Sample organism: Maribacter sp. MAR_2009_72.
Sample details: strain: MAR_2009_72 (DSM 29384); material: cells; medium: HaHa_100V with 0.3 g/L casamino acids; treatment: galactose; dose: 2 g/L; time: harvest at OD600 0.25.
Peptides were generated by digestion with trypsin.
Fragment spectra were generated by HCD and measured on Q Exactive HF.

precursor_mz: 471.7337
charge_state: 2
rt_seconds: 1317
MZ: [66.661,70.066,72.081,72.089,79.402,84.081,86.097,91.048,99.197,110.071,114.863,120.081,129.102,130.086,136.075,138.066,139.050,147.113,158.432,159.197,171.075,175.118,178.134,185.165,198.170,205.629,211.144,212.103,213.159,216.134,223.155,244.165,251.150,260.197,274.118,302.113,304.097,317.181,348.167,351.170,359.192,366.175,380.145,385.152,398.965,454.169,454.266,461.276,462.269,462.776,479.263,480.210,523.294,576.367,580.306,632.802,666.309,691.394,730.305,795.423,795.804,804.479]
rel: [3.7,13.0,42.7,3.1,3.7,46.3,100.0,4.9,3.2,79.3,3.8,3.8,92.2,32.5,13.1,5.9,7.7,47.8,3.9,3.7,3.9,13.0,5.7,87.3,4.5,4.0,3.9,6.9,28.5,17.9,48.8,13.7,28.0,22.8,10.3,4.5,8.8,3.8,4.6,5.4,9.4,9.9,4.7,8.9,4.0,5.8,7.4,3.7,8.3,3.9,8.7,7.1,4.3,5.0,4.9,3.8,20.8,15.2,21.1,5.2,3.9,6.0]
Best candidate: LVSYEM[Oxidation]GK (fairly confident, 90%)
Molecular formula: C41H67N9O14S
Precursor error: +0.0 ppm
Matched intensity: 54%
Backbone bonds with an ion: 4 of 7
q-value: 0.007
Observed mass: 941.453 Da
Stretches of unproven order: L1-V2, S3-Y4, M6-G7
Matched peaks: {"86.097": "L/I immonium", "129.102": "y1-H2O", "185.165": "a2", "147.113": "y1", "84.081": "K-NH3 immonium", "72.081": "V immonium", "130.086": "y1-NH3", "213.159": "b2", "730.305": "y6", "666.309": "y6-CH4SO", "136.075": "Y immonium", "480.210": "y4", "351.170": "y3", "380.145": "internal SYE"}